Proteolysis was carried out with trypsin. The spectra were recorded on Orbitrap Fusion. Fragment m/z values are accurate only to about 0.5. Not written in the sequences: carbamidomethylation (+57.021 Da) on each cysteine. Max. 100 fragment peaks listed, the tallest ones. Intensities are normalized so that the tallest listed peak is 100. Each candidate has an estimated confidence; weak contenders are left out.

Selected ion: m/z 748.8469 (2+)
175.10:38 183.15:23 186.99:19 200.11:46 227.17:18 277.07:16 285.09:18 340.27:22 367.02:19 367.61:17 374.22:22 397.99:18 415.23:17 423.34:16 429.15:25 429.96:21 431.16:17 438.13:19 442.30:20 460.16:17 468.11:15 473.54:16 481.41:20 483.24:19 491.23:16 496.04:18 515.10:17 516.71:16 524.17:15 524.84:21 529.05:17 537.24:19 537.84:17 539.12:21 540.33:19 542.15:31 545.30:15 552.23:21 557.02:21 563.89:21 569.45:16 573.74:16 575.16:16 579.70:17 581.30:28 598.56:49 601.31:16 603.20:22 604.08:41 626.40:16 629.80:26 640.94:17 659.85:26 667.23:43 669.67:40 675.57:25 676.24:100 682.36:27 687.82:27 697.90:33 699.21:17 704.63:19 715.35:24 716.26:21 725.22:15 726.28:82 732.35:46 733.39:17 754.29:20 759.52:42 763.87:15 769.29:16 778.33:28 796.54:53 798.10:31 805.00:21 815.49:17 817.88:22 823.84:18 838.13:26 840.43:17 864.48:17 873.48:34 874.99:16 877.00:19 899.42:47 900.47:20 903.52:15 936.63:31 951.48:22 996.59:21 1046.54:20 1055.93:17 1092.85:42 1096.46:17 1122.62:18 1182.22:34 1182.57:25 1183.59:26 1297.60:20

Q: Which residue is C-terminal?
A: Lysine (K).

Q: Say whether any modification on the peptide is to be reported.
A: None.

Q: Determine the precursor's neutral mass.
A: Subtract 1.00728 from the m/z and multiply the result by 2: 1495.679 Da.

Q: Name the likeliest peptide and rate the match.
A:
  AQDSVQDATGTFEK | firm

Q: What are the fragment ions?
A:
b7-H2O	726.28
b2	200.11
y5	581.30
y6	682.36
y11	1182.57
b2-NH3	183.15
a4	374.22
y9	996.59
y12	1297.60
b5-H2O	483.24
b8	815.49
y3	423.34
a6	601.31
y4	524.17

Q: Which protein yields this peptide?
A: Signal recognition particle receptor FtsY (ftsY, Q118A5), residues 67 to 80.

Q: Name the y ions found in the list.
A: y3, y4, y5, y6, y9, y11 and y12.